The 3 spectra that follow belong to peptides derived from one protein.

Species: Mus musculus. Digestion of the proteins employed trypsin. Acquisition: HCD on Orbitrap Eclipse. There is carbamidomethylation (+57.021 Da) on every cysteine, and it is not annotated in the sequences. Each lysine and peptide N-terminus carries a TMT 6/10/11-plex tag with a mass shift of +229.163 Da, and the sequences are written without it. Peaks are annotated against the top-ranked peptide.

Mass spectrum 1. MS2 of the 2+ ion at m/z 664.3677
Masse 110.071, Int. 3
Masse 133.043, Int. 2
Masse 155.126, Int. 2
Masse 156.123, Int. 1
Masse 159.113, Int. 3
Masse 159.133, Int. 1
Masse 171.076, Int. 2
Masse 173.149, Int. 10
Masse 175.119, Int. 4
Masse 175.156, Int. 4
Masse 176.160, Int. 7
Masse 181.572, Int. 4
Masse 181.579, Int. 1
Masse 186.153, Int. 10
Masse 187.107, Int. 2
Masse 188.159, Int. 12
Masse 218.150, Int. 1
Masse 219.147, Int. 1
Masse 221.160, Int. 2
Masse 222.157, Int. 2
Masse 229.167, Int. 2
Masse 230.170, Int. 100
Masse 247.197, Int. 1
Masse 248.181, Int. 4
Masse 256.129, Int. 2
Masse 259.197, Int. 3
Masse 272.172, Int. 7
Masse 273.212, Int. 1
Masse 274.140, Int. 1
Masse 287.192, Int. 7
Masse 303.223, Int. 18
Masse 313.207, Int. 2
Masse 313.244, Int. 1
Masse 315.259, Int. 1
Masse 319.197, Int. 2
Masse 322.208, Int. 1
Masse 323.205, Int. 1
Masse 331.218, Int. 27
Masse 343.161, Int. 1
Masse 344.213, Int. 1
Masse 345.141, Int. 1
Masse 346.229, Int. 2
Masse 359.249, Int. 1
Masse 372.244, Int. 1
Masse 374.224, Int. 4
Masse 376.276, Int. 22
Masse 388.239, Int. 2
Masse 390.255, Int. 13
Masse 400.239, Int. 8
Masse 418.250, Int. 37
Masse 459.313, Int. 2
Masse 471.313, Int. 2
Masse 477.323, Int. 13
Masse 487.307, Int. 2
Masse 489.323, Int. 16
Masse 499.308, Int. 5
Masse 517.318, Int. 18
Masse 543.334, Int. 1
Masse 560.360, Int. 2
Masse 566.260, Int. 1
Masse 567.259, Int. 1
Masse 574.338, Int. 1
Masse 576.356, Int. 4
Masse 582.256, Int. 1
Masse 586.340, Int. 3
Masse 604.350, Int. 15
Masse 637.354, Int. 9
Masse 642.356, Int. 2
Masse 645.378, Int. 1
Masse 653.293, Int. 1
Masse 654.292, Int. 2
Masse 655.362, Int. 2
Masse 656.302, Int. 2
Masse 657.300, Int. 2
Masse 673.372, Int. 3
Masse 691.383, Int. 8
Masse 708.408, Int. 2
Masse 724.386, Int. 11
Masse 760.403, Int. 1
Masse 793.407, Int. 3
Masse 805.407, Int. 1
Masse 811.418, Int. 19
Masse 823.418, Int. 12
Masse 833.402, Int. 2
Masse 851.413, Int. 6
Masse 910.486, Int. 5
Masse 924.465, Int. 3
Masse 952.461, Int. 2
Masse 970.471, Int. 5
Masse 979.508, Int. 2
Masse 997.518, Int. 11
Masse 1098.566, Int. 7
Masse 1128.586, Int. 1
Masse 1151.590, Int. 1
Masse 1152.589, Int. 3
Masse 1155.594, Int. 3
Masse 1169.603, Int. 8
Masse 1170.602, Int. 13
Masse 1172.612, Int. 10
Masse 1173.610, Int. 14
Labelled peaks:
230.170: whole tag
418.250: b2
331.218: b1
376.276: y1
811.418: y5
517.318: b3
303.223: a1
489.323: a3
604.350: b4
477.323: y2
390.255: a2
823.418: a6
997.518: y7
724.386: y4
637.354: y3
400.239: b2-H2O
691.383: b5
851.413: b6
910.486: y6
499.308: b3-H2O
576.356: a4
673.372: b5-H2O
586.340: b4-H2O
159.113: internal SV-CO
924.465: a7
793.407: y5-H2O
187.107: internal SV
459.313: y2-H2O
952.461: b7
133.043: C(cam) immonium
655.362: parent-H2O(2+)
833.402: b6-H2O
979.508: y7-H2O
256.129: internal SVS-H2O
274.140: internal SVS
359.249: y1-NH3
Peptide: TSVSSCTK, 99%

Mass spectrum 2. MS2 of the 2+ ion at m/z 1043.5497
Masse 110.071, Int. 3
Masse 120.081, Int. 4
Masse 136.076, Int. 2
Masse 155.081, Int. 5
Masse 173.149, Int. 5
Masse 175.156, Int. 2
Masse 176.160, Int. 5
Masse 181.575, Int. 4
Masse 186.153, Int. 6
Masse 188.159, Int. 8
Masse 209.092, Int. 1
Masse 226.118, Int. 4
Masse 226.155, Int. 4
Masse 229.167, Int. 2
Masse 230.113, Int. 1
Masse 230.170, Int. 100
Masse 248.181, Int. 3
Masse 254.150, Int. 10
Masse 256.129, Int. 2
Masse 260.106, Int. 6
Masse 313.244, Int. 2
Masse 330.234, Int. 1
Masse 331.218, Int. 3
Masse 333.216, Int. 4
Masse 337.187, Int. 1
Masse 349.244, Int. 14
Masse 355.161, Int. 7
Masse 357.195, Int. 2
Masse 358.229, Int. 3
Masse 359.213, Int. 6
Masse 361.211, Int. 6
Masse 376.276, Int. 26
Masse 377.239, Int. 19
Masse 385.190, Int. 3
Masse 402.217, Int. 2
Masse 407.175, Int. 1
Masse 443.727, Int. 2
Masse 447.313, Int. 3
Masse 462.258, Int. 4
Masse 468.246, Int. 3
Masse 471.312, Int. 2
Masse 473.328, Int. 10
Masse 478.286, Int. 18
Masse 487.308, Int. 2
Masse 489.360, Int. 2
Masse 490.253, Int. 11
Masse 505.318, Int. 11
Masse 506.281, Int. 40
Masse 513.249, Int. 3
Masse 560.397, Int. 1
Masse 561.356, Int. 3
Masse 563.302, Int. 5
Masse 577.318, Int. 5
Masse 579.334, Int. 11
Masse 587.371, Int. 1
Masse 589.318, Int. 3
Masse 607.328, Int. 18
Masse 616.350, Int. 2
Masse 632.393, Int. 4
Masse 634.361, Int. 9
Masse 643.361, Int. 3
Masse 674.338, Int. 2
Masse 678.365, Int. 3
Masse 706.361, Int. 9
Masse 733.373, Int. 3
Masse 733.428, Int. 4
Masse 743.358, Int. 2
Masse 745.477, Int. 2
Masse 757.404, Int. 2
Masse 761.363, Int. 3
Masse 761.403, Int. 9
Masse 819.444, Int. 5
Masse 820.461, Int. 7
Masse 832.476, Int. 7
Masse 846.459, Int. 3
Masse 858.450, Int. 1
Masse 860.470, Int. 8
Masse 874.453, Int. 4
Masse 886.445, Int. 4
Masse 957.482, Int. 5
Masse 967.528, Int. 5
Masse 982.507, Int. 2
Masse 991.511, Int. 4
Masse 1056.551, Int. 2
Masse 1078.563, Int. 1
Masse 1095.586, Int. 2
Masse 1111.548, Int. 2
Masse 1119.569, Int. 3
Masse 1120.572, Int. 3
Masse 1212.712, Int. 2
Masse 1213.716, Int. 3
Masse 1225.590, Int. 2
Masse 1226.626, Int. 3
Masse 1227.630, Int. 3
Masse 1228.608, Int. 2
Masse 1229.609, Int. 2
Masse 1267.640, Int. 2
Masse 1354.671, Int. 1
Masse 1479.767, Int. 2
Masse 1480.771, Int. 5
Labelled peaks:
230.170: whole tag
506.281: b2
376.276: y1
377.239: b1
478.286: a2
607.328: b3
349.244: a1
579.334: a3
505.318: y2
254.150: internal PGV
761.403: b5
634.361: y3
860.470: b6
820.461: y5
832.476: a6
967.528: y6
991.511: b7
120.081: F immonium
733.428: y4
513.249: internal PGVMQ
385.190: internal PGVM
1227.630: y8+i
1120.572: b8+i
589.318: b3-H2O
1119.569: b8
1226.626: y8
616.350: y3-H2O
1095.586: y7
256.129: internal TPG
1479.767: y11
487.308: y2-H2O
1078.563: y7-NH3
407.175: internal MQF
Peptide: FETPGVMQFSVEEK, 99%
Further peaks fit a co-eluting peptide: QLGDNEAVTQEIVGCAHLENYALK (3+), giving b2 471.312, y2 489.360, y3 560.397, b4 643.361, b5 757.404, b6 886.445, b7 957.482, b8 1056.551

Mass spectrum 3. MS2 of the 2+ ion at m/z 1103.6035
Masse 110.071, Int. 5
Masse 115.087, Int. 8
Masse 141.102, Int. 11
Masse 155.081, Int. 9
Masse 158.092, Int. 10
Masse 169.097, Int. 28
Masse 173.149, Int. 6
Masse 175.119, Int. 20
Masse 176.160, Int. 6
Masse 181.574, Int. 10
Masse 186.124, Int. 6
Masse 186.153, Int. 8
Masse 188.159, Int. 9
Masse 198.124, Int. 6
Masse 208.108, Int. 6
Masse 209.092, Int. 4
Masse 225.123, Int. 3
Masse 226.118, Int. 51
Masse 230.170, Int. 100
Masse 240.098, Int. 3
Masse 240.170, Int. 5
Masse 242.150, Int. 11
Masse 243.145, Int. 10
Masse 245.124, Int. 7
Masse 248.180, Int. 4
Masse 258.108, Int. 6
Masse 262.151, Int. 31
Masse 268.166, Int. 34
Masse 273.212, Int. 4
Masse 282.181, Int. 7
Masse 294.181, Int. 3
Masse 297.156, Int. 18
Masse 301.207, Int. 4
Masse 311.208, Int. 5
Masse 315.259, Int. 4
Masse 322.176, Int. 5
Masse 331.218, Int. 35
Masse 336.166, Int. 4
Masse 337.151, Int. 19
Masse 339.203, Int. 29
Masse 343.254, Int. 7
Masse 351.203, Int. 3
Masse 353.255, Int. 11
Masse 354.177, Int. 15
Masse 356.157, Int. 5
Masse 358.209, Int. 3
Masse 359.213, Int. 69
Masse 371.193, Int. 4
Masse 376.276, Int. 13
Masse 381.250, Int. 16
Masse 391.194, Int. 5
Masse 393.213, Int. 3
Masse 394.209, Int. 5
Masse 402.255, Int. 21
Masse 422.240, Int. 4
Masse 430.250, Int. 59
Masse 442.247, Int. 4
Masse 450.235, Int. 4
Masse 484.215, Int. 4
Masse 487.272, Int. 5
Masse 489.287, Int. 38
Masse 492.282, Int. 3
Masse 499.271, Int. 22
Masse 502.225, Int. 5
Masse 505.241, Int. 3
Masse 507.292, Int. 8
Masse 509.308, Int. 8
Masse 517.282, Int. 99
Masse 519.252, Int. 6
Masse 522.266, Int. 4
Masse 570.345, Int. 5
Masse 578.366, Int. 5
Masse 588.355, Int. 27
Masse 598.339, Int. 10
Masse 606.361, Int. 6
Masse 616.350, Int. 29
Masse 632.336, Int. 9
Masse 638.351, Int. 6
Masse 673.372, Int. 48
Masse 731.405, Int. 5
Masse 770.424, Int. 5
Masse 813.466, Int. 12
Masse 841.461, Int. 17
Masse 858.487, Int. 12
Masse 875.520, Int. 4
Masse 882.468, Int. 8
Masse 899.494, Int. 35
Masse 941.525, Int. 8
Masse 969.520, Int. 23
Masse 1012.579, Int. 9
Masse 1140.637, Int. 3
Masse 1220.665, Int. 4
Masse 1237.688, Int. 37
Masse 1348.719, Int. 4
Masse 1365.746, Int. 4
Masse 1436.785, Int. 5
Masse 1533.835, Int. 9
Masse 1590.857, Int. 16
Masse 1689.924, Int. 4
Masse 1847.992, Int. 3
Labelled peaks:
230.170: whole tag
517.282: b3
359.213: b1
430.250: b2
226.118: internal QP
673.372: b5
489.287: a3
1237.688: y11
899.494: y8
331.218: a1
268.166: internal PAV
262.151: y2
339.203: internal PQL
616.350: b4
169.097: internal PA
588.355: a4
969.520: b8
499.271: b3-H2O
402.255: a2
175.119: y1
297.156: internal PAQ
841.461: b7
381.250: internal LPAV
1590.857: y15
354.177: internal QPQ
813.466: a7
141.102: internal PA-CO
242.150: internal QL
158.092: y1-NH3
598.339: b4-H2O
1012.579: y9
1533.835: y14
632.336: y5
155.081: internal GP
509.308: internal PAVLQ
941.525: a8
507.292: internal PQLPA
882.468: y8-NH3
245.124: y2-NH3
282.181: internal LPA
198.124: internal QP-CO
258.108: internal QE
519.252: y4
638.351: internal PAVLQE
606.361: internal PQLPAV
731.405: y6
394.209: internal PAQP
770.424: b6
502.225: y4-NH3
391.194: y3
1436.785: y13
1348.719: y12-NH3
1365.746: y12
371.193: internal LQE
1689.924: y16
1220.665: y11-NH3
522.266: internal PAQPQ
1140.637: y10
240.098: internal QE-H2O
1847.992: y18
Peptide: EASVGPAQPQLPAVLQESR, 99%

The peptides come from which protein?
2-oxoglutarate dehydrogenase-like, mitochondrial (Ogdhl, E9Q7L0).

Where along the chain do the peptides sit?
EASVGPAQPQLPAVLQESR (80-98), TSVSSCTK (99-106), FETPGVMQFSVEEK (244-257).

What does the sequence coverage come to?
In residues: 41 of 1029, or 4%.